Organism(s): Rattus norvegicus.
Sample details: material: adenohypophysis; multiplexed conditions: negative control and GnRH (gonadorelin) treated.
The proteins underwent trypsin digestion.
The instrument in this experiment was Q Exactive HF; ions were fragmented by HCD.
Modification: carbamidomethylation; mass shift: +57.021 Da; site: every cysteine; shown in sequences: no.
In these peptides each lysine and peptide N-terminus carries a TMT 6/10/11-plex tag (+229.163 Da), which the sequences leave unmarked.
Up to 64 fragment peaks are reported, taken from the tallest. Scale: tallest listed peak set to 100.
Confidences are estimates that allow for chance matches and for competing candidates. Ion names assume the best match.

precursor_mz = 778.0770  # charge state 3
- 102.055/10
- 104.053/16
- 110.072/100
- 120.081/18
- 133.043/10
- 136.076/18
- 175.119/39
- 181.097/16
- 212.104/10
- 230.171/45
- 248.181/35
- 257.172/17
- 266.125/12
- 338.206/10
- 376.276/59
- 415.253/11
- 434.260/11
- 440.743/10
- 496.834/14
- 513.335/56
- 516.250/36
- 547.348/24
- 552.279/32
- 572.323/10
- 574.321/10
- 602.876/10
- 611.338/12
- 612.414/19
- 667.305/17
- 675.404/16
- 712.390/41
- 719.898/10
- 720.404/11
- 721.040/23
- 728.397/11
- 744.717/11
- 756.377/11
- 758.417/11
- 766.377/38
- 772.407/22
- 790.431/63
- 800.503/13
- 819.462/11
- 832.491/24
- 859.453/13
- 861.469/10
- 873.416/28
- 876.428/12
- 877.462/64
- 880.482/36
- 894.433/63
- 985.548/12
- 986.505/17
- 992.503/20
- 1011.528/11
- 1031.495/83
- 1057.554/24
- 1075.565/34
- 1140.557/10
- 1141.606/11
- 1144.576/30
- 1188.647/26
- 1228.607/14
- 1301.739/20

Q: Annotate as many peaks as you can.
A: 110.07 (H immonium), 1031.50 (y8), 877.46 (b6), 790.43 (b5), 894.43 (y7), 230.17 (cleaved tag), 175.12 (y1), 766.38 (y6), 516.25 (y8^2+), 1075.57 (b8), 552.28 (y4), 1144.58 (y9), 1188.65 (b9), 1057.55 (b8-H2O), 547.35 (b3), 772.41 (parent-NH3^3+), 1301.74 (b10), 120.08 (F immonium), 667.31 (y5), 675.40 (b4), 859.45 (b6-H2O), 266.13 (int HQ), 876.43 (y7-H2O), 434.26 (b2), 720.40 (b11^2+ M+1), 719.90 (b11^2+), 102.06 (E immonium)

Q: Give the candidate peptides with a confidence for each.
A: GFIQDSPTIIHQVDETFR
Assignment confidence: firm